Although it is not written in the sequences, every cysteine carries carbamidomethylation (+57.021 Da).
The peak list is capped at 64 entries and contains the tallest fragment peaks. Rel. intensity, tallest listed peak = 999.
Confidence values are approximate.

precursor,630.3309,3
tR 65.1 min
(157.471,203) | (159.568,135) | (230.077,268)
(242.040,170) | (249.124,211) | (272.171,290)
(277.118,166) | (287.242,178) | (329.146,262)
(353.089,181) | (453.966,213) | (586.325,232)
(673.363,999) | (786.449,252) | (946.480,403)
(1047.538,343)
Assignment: NDVLSSLLTCLSSNIPR (99%)
Calculated mass: 1887.9724 Da
Error: -0.8 ppm
Species: Saccharomyces cerevisiae
Order not fixed by the main ion series: N1-D2, L4-L8, S13-I15, P16-R17
Fragment matches:
272.171	y2
586.325	y5
673.363	y6
786.449	y7
946.480	y8
1047.538	y9
230.077	b2
329.146	b3

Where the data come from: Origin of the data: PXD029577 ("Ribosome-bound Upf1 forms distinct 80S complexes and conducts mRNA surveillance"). The sample derives from Saccharomyces cerevisiae. The study asks when and how the nonsense-mediated mRNA decay factors Upf1, Upf2 and Upf3 associate with ribosomes in yeast. FLAG-tagged wild-type and mutant Upf proteins were immunopurified with their bound ribosomes, and the input and immunopurified ribosome fractions were analysed by mass spectrometry. Biological triplicates of each strain were measured in technical triplicate. RNase I-digested lysates; anti-FLAG immunopurification of ribosomes; sucrose cushion pelleting; short SDS-PAGE, in-gel trypsin digestion; nanoLC C18 reversed-phase, 60 min gradient; data-dependent HCD MS/MS on Orbitrap Fusion Lumos or Q Exactive. Sample conditions: method: Orbitrap Fusion Lumos, C-terminal FLAG tag dataset. Protease for the digest: trypsin.